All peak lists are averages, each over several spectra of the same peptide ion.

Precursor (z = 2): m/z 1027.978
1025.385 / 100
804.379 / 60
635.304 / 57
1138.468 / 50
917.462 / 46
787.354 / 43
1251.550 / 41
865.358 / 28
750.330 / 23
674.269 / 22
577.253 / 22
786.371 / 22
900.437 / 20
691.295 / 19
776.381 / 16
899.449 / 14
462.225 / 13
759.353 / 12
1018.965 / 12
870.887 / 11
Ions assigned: 635.304: y_5+ | 750.330: y_6+ | 865.358: y_7+ | 1025.385: y_8+ | 1138.468: y_9+ | 1251.550: y_10+ | 870.887: y_14++ | 462.225: b_5+ | 577.253: b_6+ | 691.295: b_7+ | 804.379: b_8+ | 917.462: b_9+ | 674.269: b_7-NH3+ | 786.371: b_8-H2O+ | 787.354: b_8-NH3+ | 899.449: b_9-H2O+ | 900.437: b_9-NH3+ | 776.381: a_8+ | 1018.965: precursor-H2O++
Best candidate: AGSVFDNILIC(cam)DDPEYAR
Reliability: 0.99
Not ruled out: none
Modified residues: carbamidomethylation on C11
Elemental formula: C89H135N23O31S
Explained intensity: 98%

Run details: Organism of origin: Zea mays. Precursors were fragmented using CID.